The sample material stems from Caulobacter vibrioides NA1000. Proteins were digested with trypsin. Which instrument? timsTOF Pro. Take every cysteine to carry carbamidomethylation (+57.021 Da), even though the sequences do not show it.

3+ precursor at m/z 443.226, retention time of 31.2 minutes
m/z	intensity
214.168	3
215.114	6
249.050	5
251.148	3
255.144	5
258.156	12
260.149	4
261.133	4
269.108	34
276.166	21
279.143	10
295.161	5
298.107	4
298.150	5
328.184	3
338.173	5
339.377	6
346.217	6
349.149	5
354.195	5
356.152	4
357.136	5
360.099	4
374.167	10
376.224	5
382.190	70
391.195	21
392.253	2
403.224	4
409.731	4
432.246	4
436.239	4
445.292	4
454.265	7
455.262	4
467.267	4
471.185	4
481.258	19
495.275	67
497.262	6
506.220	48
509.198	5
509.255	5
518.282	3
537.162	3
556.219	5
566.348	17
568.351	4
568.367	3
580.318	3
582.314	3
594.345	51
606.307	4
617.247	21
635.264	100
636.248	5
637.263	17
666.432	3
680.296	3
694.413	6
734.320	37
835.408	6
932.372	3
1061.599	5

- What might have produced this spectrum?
  MHILVVEDDTR, confident

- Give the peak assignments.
  276.17: y2
391.20: y3
506.22: y4
635.26: y5
269.11: b2
382.19: b3
495.28: b4
594.35: b5
258.16: y2-H2O
374.17: y3-NH3
617.25: y5-H2O
354.20: a3
566.35: a5
251.15: int HI

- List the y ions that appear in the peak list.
  y2, y3, y4 and y5.

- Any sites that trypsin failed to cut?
  None present.